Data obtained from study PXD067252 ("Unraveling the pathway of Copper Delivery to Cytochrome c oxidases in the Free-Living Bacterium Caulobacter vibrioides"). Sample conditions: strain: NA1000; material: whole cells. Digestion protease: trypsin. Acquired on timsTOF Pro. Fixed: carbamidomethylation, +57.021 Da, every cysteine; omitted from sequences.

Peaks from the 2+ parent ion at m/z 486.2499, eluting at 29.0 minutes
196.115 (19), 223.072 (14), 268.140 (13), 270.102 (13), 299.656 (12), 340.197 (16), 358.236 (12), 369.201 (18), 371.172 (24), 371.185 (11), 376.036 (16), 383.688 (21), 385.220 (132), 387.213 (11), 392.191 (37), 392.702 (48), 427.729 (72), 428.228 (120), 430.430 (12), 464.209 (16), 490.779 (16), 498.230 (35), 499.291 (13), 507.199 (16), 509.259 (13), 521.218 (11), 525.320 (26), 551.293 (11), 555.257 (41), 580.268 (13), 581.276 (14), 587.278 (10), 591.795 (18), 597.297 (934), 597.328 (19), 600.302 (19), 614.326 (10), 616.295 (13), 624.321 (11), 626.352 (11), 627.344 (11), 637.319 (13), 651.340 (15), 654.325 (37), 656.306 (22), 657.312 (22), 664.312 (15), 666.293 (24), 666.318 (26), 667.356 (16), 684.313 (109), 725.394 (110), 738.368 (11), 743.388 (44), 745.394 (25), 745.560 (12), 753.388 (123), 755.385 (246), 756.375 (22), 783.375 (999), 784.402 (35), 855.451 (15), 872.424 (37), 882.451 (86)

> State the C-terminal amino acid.
Alanine, i.e. A.

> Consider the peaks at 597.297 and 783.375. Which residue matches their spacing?
Observed difference: 186.078. Matching residue: tryptophan (W). Residue mass: 186.079.

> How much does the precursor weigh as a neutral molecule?
970.485 Da, where the mass equals 2 times (m/z − 1.00728).

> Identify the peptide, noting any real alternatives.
{"VERPDWVA": "99%"}

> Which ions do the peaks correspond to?
385.22,b3+
392.19,b6++
498.23,int(ERPD)
580.27,b5-NH3+
587.28,y5+
597.30,b5+
743.39,y6+
755.39,a6+
783.38,b6+
872.42,y7+
882.45,b7+

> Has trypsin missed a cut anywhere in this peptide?
None present.

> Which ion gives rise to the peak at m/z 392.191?
m/z 392.191 is b6++: the first 6 residues (VERPDW), charge 2+.

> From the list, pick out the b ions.
b3, b5, b6 and b7.

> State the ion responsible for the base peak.
Peak m/z 783.375 -> b6+: the first 6 residues (VERPDW), charge 1+.